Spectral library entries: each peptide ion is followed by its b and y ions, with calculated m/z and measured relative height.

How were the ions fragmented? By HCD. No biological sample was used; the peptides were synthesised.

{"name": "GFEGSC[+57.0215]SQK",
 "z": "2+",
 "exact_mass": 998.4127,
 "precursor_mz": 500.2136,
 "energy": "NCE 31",
 "masses": [147.113,205.097,261.621,275.171,305.137,333.647,334.140,362.203,398.169,471.703,478.193,522.234,609.266,666.288,795.330,853.315,942.399],
 "heights": [816,683,3,80,19,11,51,181,13,8,1,119,152,999,783,9,1],
 "ann": ["y1","b2","y4^2+","y2","y5^2+","y6^2+","b3","y3","y7^2+","y8^2+","b5","y4","y5","y6","y7","b8","y8"]}

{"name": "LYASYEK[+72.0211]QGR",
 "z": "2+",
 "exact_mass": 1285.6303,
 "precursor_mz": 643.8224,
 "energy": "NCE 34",
 "masses": [175.119,232.140,277.155,345.182,348.192,360.199,426.714,435.224,470.230,560.315,587.280,689.358,727.330,852.421,939.453,1010.490,1173.553],
 "heights": [111,61,306,6,53,81,24,12,6,174,4,216,4,245,557,999,137],
 "ann": ["y1","y2","b2","y5^2+","b3","y3","y6^2+","b4","y7^2+","y4","y9^2+","y5","b6","y6","y7","y8","y9"]}

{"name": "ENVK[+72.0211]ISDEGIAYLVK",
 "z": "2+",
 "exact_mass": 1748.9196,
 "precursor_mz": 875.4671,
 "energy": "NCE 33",
 "masses": [147.113,244.093,246.181,343.161,359.265,522.329,543.277,593.366,656.361,706.450,763.471,892.514,1007.541,1044.484,1094.573,1207.657,1407.773],
 "heights": [188,566,134,241,169,254,190,201,49,31,137,145,169,24,999,605,278],
 "ann": ["y1","b2","y2","b3","y3","y4","b4","y5","b5","y6","y7","y8","y9","b9","y10","y11","y12"]}

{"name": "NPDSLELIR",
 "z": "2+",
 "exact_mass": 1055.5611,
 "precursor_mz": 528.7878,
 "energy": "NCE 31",
 "masses": [175.119,212.103,288.203,327.130,401.287,414.162,471.766,527.246,530.330,643.414,656.289,730.446,769.373,845.473],
 "heights": [519,249,286,32,401,42,590,7,999,274,39,668,6,644],
 "ann": ["y1","b2","y2","b3","y3","b4","y8^2+","b5","y4","y5","b6","y6","b7","y7"]}

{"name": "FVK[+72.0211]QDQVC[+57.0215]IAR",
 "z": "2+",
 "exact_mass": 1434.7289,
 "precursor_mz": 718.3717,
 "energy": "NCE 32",
 "masses": [175.119,246.156,247.144,359.240,447.260,519.271,575.319,644.838,746.398],
 "heights": [999,379,187,109,509,16,56,52,11],
 "ann": ["y1","y2","b2","y3","b3","y4","b4","y10^2+","y6"]}

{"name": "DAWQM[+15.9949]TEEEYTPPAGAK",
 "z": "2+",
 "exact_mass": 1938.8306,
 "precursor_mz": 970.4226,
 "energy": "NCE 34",
 "masses": [147.113,187.071,218.150,275.171,346.208,373.151,443.261,501.209,540.314,641.362,648.245,804.425,933.468,1062.510,1191.553,1292.600,1439.636],
 "heights": [39,27,21,60,29,72,156,32,999,113,24,50,64,67,35,62,36],
 "ann": ["y1","b2","y2","y3","y4","b3","y5","b4","y6","y7","b5","y8","y9","y10","y11","y12","y13"]}

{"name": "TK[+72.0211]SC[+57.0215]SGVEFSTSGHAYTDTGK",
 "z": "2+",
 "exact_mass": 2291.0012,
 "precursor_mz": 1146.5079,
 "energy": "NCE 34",
 "masses": [204.134,302.171,305.182,389.203,420.209,521.257,684.320,755.357,892.416,949.437,1036.469,1137.517,1224.549,1371.618,1500.660,1656.750,1743.782],
 "heights": [207,999,601,615,269,414,424,592,210,235,313,317,566,444,357,155,124],
 "ann": ["y2","b2","y3","b3","y4","y5","y6","y7","y8","y9","y10","y11","y12","y13","y14","y16","y17"]}

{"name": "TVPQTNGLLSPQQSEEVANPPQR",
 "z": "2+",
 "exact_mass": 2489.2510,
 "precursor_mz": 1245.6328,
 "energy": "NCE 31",
 "masses": [175.119,201.123,298.176,303.178,400.230,426.235,497.283,611.326,682.363,740.363,781.432,811.431,910.474,924.515,982.495,1011.547,1039.517,1126.549,1145.575,1254.607,1479.719,1566.751,1679.835,1849.940,1963.983],
 "heights": [145,81,11,17,117,37,999,187,239,14,22,170,10,12,9,22,20,36,78,10,228,193,127,18,4],
 "ann": ["y1","b2","b3","y2","y3","b4","y4","y5","y6","y13^2+","y7","b8","y8","b9","y18^2+","b10","y9","y10","y21^2+","y11","y13","y14","y15","y17","y18"]}

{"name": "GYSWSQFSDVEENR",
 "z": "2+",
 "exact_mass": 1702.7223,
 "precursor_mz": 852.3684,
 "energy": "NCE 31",
 "masses": [175.119,221.092,289.162,308.124,418.204,494.203,498.225,547.247,562.254,581.235,605.770,646.315,761.342,848.374,856.362,995.443,1123.501,1157.490,1210.533,1396.613,1483.645],
 "heights": [340,302,292,251,262,17,62,377,24,45,22,480,128,861,45,939,276,6,999,162,8],
 "ann": ["y1","b2","y2","b3","y3","b4","y8^2+","y4","y9^2+","b5","y10^2+","y5","y6","y7","b7","y8","y9","b10","y10","y11","y12"]}

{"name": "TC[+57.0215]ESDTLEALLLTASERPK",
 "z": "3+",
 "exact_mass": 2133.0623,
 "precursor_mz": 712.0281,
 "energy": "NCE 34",
 "masses": [147.113,244.166,262.086,391.128,394.717,400.267,451.259,507.801,529.309,564.343,593.187,599.861,616.341,664.383,687.378,694.235,720.925,771.448,788.426,807.319,828.962,872.478,901.510,936.362,936.999,1007.399,1014.594,1120.483,1127.678,1198.715,1233.567,1327.758,1440.842],
 "heights": [53,117,389,89,50,109,50,33,63,14,37,22,313,31,420,74,19,33,999,55,22,81,842,88,98,163,546,52,238,220,21,196,27],
 "ann": ["y1","y2","b2","b3","y7^2+","y3","y8^2+","y9^2+","y4","y10^2+","b5","y11^2+","y5","y12^2+","y6","b6","y13^2+","y14^2+","y7","b7","y15^2+","y16^2+","y8","b8","y17^2+","b9","y9","b10","y10","y11","b11","y12","y13"]}

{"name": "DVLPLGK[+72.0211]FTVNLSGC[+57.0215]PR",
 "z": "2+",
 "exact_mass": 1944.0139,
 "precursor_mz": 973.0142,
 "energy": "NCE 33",
 "masses": [175.119,215.103,272.172,942.529,1407.705],
 "heights": [999,590,404,286,311],
 "ann": ["y1","b2","y2","b8","y12"]}

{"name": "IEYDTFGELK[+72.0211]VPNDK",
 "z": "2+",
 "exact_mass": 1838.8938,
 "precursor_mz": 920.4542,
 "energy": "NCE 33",
 "masses": [147.113,243.134,262.140,376.183,406.197,443.256,473.235,521.224,572.304,622.272,772.420,826.362,885.504,955.404,1014.547,1068.488,1071.568,1218.636,1319.684,1434.711,1597.774],
 "heights": [26,225,100,85,13,21,999,17,162,7,64,20,59,16,32,11,135,51,35,26,21],
 "ann": ["y1","b2","y2","y3","b3","y7^2+","y4","b4","y5","b5","y6","b7","y7","b8","y8","b9","y9","y10","y11","y12","y13"]}